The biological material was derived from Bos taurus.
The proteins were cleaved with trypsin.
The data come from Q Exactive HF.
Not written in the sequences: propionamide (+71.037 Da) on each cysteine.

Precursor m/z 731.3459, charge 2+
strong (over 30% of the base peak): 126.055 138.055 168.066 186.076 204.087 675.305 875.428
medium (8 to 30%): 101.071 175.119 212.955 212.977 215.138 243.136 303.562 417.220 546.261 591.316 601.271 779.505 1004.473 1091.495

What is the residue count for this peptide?
Length: 12 residues.

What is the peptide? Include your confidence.
LEQSESLEENQR (near certain)

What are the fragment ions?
{"101.071": "Imm-Q", "175.119": "y1", "215.138": "a2", "243.136": "b2", "417.220": "y3", "546.261": "y4", "601.271": "y10-H2O++", "675.305": "y5", "875.428": "y7", "1004.473": "y8", "1091.495": "y9"}

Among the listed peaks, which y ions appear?
y1, y3, y4, y5, y7, y8 and y9.